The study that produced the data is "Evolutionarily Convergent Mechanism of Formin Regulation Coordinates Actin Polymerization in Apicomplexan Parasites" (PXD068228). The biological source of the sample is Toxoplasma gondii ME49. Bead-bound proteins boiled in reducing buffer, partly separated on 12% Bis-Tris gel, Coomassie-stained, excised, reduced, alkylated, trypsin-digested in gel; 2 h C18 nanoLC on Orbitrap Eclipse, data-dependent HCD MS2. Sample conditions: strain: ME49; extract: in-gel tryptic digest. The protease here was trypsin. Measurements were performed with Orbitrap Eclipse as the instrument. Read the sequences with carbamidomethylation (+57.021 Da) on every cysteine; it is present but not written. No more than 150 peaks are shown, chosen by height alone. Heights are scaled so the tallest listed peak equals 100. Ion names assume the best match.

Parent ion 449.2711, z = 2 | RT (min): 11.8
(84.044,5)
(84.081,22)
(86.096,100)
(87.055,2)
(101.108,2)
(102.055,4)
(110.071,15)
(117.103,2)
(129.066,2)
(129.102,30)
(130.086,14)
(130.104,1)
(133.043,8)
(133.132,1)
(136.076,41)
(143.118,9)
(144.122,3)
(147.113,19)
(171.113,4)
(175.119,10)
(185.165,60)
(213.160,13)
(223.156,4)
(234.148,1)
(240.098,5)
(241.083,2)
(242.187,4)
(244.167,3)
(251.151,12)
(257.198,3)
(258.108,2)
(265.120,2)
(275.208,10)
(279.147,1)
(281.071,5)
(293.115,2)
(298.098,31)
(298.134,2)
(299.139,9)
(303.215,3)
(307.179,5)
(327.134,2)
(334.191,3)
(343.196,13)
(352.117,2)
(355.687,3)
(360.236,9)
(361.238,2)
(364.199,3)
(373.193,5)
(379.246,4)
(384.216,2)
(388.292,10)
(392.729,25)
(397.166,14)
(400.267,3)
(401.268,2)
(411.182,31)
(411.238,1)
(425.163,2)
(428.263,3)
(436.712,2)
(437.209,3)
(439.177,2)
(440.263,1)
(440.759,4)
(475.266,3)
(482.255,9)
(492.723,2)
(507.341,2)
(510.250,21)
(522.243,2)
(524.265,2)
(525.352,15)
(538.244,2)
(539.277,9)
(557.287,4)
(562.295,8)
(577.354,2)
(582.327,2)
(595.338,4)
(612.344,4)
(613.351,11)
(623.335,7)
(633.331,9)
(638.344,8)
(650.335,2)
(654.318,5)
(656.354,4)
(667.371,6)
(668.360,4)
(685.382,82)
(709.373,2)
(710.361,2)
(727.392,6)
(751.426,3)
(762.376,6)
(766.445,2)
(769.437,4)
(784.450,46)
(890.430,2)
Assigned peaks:
86.096: immonium L/I
685.382: y5
185.165: a2
784.450: y6
411.182: internal-CHL
298.098: internal-CH
129.102: y1-H2O
392.729: y6++
84.081: immonium K-NH3
510.250: b4
147.113: y1
110.071: immonium H
525.352: y4
397.166: internal-VCH
130.086: y1-NH3
343.196: y5++
213.160: b2
251.151: internal-HL
275.208: y2
388.292: y3
539.277: internal-CHLK
482.255: a4
133.043: immonium C(cam)
623.335: b5
373.193: b3
440.759: prec-NH3++
595.338: a5
223.156: internal-HL-CO
242.187: internal-LK
379.246: internal-HLK
668.360: y5-NH3
751.426: b6
257.198: y2-H2O
507.341: y4-H2O
384.216: y6-NH3++
101.108: immonium K
440.263: prec-H2O++
130.104: y1-H2O isotope
First choice: IVCHLKK (confidence 0.99)
Modifications: only the fixed ones
Elemental formula: C40H72N12O9S
Monoisotopic mass: 896.5266 Da
Mass error: +1.2 ppm
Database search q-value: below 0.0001
Measured neutral mass: 896.528 Da